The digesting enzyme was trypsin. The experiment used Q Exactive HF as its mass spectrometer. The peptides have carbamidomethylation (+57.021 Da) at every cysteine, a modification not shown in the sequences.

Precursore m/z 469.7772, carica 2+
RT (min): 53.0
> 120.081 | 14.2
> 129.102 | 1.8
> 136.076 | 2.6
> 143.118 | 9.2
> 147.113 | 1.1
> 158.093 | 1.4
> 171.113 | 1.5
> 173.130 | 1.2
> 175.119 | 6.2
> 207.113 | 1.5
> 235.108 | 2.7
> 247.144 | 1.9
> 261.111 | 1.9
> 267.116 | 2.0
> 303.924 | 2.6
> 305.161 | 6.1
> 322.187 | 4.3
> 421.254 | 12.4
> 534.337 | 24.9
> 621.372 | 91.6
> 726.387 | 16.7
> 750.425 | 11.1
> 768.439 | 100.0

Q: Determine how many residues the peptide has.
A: The peptide is 8 residues long.

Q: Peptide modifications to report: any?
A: No, none.

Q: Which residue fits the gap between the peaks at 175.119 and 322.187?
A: The match is phenylalanine (F): gap 147.068, residue mass 147.068.

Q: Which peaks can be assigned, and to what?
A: y1 at 175.12, y2 at 322.19, y3 at 421.25, y4 at 534.34, y5 at 621.37, y6 at 768.44, b2 at 171.11, y1-NH3 at 158.09, y2-NH3 at 305.16, y6-H2O at 750.43, a2 at 143.12, FS-CO internal at 207.11, FS internal at 235.11, VF internal at 247.14, immonium F at 120.08

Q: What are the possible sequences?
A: GLFSLVFR
ID confidence: 0.99

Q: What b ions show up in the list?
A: b2.